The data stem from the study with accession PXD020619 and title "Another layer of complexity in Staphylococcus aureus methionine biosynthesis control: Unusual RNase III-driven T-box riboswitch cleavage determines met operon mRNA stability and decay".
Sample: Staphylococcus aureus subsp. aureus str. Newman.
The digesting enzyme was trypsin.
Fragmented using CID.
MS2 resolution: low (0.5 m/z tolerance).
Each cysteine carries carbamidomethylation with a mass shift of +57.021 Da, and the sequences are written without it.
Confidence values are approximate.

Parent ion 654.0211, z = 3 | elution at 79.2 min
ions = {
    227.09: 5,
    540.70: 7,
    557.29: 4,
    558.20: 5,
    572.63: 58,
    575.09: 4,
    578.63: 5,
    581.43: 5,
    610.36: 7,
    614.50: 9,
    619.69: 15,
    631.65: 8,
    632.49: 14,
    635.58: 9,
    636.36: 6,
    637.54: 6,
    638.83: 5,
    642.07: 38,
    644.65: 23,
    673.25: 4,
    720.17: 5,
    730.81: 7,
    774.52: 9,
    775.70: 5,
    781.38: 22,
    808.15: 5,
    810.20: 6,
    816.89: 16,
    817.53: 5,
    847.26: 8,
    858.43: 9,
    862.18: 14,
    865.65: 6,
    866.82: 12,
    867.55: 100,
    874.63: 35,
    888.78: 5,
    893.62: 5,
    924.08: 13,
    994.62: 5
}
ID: LLTATDALQEHVNQQIR[+10.0083] (99%)
Modifications: a heavy SILAC label on R17
Monoisotopic mass: 1959.0413 Da
Mass error: +0.1 ppm
Share of listed intensity explained: 34%
Protein match: Dynamin N-terminal domain-containing protein (NWMN_1351, A0A0H3KGG7)
Residues: 377-393
Observed mass: 1959.041 Da
Order not shown by the fragments: A4-T5, D6-L8, Q9-I16
Explained peaks: b2 = 227.09; y9^2+ = 581.43; y12^2+ = 730.81; y13^2+ or b8-H2O = 781.38; y14^2+ = 816.89; y15-H2O^2+ = 858.43; y15^2+ = 867.55; b16^2+ = 888.78; y16^2+ = 924.08